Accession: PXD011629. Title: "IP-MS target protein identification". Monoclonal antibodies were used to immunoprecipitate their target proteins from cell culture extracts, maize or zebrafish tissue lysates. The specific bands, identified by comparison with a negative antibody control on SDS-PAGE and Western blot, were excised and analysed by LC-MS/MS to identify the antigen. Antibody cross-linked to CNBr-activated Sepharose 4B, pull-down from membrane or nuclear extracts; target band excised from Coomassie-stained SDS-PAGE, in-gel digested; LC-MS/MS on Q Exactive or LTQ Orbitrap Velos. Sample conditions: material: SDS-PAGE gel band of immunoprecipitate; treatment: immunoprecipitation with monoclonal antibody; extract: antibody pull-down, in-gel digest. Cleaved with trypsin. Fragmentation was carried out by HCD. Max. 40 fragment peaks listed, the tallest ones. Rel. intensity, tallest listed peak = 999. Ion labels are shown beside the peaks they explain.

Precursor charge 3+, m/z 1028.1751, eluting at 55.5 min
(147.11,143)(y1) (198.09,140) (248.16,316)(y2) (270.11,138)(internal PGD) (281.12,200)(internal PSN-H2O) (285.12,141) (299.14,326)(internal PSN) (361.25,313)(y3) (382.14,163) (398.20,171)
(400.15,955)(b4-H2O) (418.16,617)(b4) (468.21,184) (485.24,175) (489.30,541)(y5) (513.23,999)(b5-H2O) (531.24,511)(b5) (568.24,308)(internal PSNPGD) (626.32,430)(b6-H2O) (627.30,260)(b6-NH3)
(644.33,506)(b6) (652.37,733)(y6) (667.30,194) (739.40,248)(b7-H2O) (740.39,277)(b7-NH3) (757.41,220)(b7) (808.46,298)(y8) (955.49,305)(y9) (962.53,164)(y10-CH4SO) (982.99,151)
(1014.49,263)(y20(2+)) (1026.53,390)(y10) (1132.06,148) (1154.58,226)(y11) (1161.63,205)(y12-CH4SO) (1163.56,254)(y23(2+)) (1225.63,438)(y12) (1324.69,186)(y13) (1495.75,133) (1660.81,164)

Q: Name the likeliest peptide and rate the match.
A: DSNTILLPSNPGDVTSM(ox)VAQAM(ox)GVYGALTK (99%)